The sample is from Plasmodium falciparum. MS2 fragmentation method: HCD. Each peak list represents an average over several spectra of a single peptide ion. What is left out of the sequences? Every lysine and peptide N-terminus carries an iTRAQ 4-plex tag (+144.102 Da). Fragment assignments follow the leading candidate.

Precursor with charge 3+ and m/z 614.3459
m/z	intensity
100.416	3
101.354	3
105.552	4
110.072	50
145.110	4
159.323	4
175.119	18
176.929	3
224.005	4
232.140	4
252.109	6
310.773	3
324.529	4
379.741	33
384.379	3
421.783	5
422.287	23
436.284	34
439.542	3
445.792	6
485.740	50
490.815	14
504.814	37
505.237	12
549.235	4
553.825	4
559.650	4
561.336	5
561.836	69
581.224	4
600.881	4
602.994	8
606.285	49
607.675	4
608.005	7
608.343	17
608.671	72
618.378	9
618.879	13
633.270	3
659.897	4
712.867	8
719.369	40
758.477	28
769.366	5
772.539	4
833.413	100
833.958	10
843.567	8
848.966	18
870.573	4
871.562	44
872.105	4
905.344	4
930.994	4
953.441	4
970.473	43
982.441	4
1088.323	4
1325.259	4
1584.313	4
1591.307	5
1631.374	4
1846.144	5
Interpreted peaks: 175.12 y_1 +R, 505.24 y_4 +SNE, 606.29 y_5 +T, 719.37 y_6 +I, 833.41 y_7 +N, 970.47 y_8 +H, 485.74 y_8^2, 712.87 y_12^2, 758.48 b_4, 379.74 b_4^2, 871.56 b_5 +I, 436.28 b_5^2, 504.81 b_6^2 +H, 561.84 b_7^2 +N, 618.38 b_8^2 +I, 833.96 b_12^2, 953.44 y_8-NH3, 659.90 b_9-H2O^2, 843.57 a_5, 608.34 prec-H2O^3, 608.67 prec-NH3^3, 252.11 int. HN, 110.07 imm H, 145.11 intact tag, 618.88 b_8^2 M+1
Peptide call: KINNIHNITSNER (99%)
Theoretical neutral mass: 1840.0159 Da; Intensity explained: 79%; Cleavages seen: 8 of 12